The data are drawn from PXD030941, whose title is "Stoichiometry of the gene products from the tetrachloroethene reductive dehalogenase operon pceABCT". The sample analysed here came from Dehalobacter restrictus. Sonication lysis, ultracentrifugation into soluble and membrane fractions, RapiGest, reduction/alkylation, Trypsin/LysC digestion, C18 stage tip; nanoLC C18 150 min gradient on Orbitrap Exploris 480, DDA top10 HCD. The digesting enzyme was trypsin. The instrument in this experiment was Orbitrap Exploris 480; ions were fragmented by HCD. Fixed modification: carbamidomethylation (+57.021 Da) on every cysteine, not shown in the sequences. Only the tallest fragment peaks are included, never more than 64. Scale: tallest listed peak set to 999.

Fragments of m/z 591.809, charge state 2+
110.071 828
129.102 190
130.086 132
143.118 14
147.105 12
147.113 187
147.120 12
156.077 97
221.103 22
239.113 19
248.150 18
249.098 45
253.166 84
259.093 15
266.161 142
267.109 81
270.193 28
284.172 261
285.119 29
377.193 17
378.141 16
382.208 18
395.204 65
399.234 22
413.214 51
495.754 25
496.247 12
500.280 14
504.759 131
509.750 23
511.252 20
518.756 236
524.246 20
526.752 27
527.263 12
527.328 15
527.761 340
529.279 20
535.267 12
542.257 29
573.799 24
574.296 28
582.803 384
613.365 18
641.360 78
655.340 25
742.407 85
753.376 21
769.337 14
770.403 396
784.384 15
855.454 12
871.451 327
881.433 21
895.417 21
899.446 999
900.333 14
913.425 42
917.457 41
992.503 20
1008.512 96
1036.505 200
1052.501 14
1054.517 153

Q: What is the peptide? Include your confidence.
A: LREEIEEHK (confidence 99%)

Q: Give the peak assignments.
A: 899.446 b7 | 110.071 imm(H) | 770.403 b6 | 582.803 precursor-H2O++ | 871.451 a7 | 284.172 y2 | 518.756 b8++ | 1036.505 b8 | 129.102 y1-H2O | 147.113 y1 | 266.161 y2-H2O | 130.086 y1-NH3 | 1008.512 a8 | 742.407 a6 | 253.166 b2-NH3 | 267.109 int(EH) | 641.360 b5 | 395.204 y3-H2O | 413.214 y3 | 249.098 int(EH-H2O) | 913.425 y7 | 542.257 y4 | 270.193 b2 | 526.752 y8-NH3++ | 655.340 y5 | 509.750 b8-H2O++ | 399.234 b3 | 753.376 b6-NH3 | 881.433 b7-H2O | 895.417 y7-H2O | 524.246 y4-H2O | 511.252 b4-NH3 | 239.113 int(EH-CO) | 382.208 b3-NH3 | 613.365 a5 | 377.193 b6-NH3++ | 784.384 y6 | 259.093 int(EE) | 1052.501 y8-NH3 | 535.267 y8++

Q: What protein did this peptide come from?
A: Protein GrpE (grpE, A0A857DHN0), residues 43 to 51.

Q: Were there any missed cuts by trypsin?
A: No cut occurred after R2, so the count is 1.

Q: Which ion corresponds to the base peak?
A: m/z 899.446 corresponds to b7, i.e. the first 7 residues (LREEIEE), charge 1+.

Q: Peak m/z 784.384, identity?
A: Ion: y6. m/z: 784.384. Corresponds to the last 6 residues (EIEEHK), charge 1+.